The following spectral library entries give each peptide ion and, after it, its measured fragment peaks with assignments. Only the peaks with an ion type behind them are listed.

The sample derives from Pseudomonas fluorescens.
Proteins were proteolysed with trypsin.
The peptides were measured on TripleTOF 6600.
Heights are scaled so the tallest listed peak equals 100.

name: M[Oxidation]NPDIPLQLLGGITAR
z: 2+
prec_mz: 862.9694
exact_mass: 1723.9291
peakList:
- m_z: 86.097
  I: 1
  ion: "L/I immonium"
- m_z: 262.084
  I: 4
  ion: "b2"
- m_z: 474.163
  I: 4
  ion: "b4"
- m_z: 559.250
  I: 5
  ion: "a5"
- m_z: 570.219
  I: 3
  ion: "b5-NH3"
- m_z: 574.328
  I: 3
  ion: "y6"
- m_z: 587.252
  I: 8
  ion: "b5"
- m_z: 687.413
  I: 4
  ion: "y7"
- m_z: 800.495
  I: 3
  ion: "y8"
- m_z: 854.459
  I: 1
  ion: "parent-NH3(2+)"
- m_z: 928.560
  I: 2
  ion: "y9"
- m_z: 1020.530
  I: 1
  ion: "b9-H2O"
- m_z: 1138.700
  I: 100
  ion: "y11"
- m_z: 1151.601
  I: 2
  ion: "b10"
- m_z: 1251.779
  I: 3
  ion: "y12"
- m_z: 1366.803
  I: 1
  ion: "y13"
- m_z: 1378.735
  I: 1
  ion: "b13"
- m_z: 1463.856
  I: 15
  ion: "y14"
- m_z: 1724.941
  I: 25
  ion: "parent"
Estimated probability: 0.95

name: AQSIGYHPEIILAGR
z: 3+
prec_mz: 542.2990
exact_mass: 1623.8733
peakList:
- m_z: 110.072
  I: 1
  ion: "H immonium"
- m_z: 183.077
  I: 4
  ion: "b2-NH3"
- m_z: 200.104
  I: 10
  ion: "b2"
- m_z: 416.264
  I: 1
  ion: "y4"
- m_z: 529.346
  I: 1
  ion: "y5"
- m_z: 536.629
  I: 4
  ion: "parent-NH3(3+)"
- m_z: 642.433
  I: 2
  ion: "y6"
- m_z: 868.526
  I: 29
  ion: "y8"
- m_z: 1005.589
  I: 3
  ion: "y9"
- m_z: 1225.675
  I: 11
  ion: "y11"
- m_z: 1338.752
  I: 6
  ion: "y12"
- m_z: 1407.773
  I: 1
  ion: "y13-H2O"
- m_z: 1425.791
  I: 89
  ion: "y13"
- m_z: 1536.817
  I: 5
  ion: "y14-NH3"
- m_z: 1624.892
  I: 100
  ion: "parent"
Estimated probability: 0.99

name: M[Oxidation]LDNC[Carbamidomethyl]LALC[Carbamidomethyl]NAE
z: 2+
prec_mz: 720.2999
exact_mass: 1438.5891
peakList:
- m_z: 86.095
  I: 15
  ion: "L/I immonium"
- m_z: 87.053
  I: 6
  ion: "N immonium"
- m_z: 219.094
  I: 7
  ion: "y2"
- m_z: 333.143
  I: 6
  ion: "y3"
- m_z: 459.201
  I: 6
  ion: "NC[Carbamidomethyl]LA internal"
- m_z: 476.138
  I: 6
  ion: "y4-NH3"
- m_z: 493.172
  I: 27
  ion: "y4"
- m_z: 589.216
  I: 9
  ion: "y5-NH3"
- m_z: 606.252
  I: 13
  ion: "y5"
- m_z: 650.224
  I: 9
  ion: "b5"
- m_z: 677.286
  I: 13
  ion: "y6"
- m_z: 763.305
  I: 16
  ion: "b6"
- m_z: 790.362
  I: 12
  ion: "y7"
- m_z: 817.324
  I: 19
  ion: "b7-NH3"
- m_z: 834.344
  I: 100
  ion: "b7"
- m_z: 930.415
  I: 16
  ion: "b8-NH3"
- m_z: 947.439
  I: 51
  ion: "b8"
- m_z: 1107.456
  I: 10
  ion: "b9"
- m_z: 1292.535
  I: 6
  ion: "b11"
Estimated probability: 0.99